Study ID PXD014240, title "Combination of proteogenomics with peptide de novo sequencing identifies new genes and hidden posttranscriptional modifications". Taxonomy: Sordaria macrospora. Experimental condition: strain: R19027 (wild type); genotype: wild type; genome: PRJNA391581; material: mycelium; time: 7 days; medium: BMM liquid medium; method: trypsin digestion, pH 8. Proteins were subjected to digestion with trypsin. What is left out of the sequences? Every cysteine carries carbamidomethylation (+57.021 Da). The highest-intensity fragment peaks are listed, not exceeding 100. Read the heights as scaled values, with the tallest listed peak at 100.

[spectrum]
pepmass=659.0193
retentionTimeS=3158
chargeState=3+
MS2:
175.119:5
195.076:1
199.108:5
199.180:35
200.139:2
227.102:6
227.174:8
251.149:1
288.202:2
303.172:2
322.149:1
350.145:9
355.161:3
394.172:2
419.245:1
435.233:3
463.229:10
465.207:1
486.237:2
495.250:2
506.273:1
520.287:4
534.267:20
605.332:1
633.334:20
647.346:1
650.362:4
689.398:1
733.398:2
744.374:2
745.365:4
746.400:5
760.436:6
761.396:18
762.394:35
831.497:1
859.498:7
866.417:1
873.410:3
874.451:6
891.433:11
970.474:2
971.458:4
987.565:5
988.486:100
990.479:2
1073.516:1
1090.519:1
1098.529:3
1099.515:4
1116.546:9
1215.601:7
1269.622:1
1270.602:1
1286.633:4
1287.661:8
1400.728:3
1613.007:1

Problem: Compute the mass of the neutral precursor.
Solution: From (m/z − 1.00728) × 3 we get 1974.036 Da.

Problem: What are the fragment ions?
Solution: 175.119 is y1 +R, 288.202 is y2 +L, 419.245 is y3 +M, 520.287 is y4 +T, 762.394 is y6 +QN, 891.433 is y7 +E, 988.486 is y8 +P, 1116.546 is y9 +Q, 1215.601 is y10 +V, 1286.633 is y11 +A, 227.174 is b2 +LL, 689.398 is b6, 760.436 is b7 +A, 859.498 is b8 +V, 987.565 is b9 +Q, 744.374 is y6-H2O, 745.365 is y6-NH3, 873.410 is y7-H2O, 970.474 is y8-H2O, 971.458 is y8-NH3, 486.237 is y8-NH3++, 1098.529 is y9-H2O, 1099.515 is y9-NH3, 1269.622 is y11-NH3, 866.417 is y15-NH3++, 199.180 is a2, 199.108 is int. PE-CO, 227.102 is int. PE, 251.149 is int. HL, 350.145 is int. PDH, 355.161 is int. QPE, 463.229 is int. LPDH, 534.267 is int. PDHLA, 633.334 is int. PDHLAV

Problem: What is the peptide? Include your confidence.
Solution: LLPDHLAVQPEQNTMLR
Confidence: secure
Alternative assignments: none

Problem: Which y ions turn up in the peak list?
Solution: y1, y2, y3, y4, y6, y7, y8, y9, y10 and y11.

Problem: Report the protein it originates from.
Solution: Amidohydrolase-related domain-containing protein (SMACR_08732, A0A8S9A374), residues 358 to 374.

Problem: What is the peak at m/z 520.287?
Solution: The signal at m/z 520.287 is annotated y4: the last 4 residues (TMLR), charge 1+.